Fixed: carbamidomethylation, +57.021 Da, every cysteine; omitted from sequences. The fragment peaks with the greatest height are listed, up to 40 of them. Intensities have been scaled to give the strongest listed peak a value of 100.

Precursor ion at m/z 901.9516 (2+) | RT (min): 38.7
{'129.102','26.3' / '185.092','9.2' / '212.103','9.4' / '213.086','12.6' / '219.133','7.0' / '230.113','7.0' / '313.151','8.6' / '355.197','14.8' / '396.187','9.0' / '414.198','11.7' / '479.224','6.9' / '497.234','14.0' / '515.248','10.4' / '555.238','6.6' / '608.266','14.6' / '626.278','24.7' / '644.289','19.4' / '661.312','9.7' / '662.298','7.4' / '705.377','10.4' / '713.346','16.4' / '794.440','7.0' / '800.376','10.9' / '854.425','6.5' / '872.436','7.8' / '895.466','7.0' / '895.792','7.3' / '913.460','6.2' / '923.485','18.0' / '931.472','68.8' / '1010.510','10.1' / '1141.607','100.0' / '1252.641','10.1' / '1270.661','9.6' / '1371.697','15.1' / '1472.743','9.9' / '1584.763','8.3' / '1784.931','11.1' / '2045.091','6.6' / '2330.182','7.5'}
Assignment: ASATTTEPLPEKTQESL
P(correct): 99%
Molecular formula: C76H127N19O31 | Calculated mass: 1801.8945 Da | Explained intensity: 62% | Cleavages seen: 8 of 16 | Taxon: Homo sapiens | Measured neutral mass: 1801.889 Da | Order not fixed by the main ion series: A1-A3, P8-L9, P10-E11, K12-E15, S16-L17
Matched peaks:
{'129.102','26.3' = ? / '185.092','9.2' = ? / '212.103','9.4' = b(3)-H2O / '213.086','12.6' = ? / '219.133','7.0' = y(2) / '230.113','7.0' = b(3) / '313.151','8.6' = b(4)-H2O / '355.197','14.8' = internal-PEK / '396.187','9.0' = ? / '414.198','11.7' = b(5)-H2O / '479.224','6.9' = ? / '497.234','14.0' = ? / '515.248','10.4' = b(6)-H2O / '555.238','6.6' = ? / '608.266','14.6' = ? / '626.278','24.7' = ? / '644.289','19.4' = b(7)-H2O / '661.312','9.7' = ? / '662.298','7.4' = b(7) / '705.377','10.4' = y(6) / '713.346','16.4' = internal-PEKTQE / '794.440','7.0' = ? / '800.376','10.9' = ? / '854.425','6.5' = b(9)-H2O / '872.436','7.8' = b(9) / '895.466','7.0' = ? / '895.792','7.3' = ? / '913.460','6.2' = y(8)-H2O / '923.485','18.0' = ? / '931.472','68.8' = y(8) / '1010.510','10.1' = ? / '1141.607','100.0' = y(10) / '1252.641','10.1' = y(11)-H2O / '1270.661','9.6' = y(11) / '1371.697','15.1' = y(12) / '1472.743','9.9' = y(13) / '1584.763','8.3' = b(15) / '1784.931','11.1' = ? / '2045.091','6.6' = ? / '2330.182','7.5' = ?}

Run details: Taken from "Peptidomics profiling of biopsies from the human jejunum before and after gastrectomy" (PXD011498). The sample was obtained from Homo sapiens. Enzyme: none (no digestion step). Note that the instrument was Q Exactive.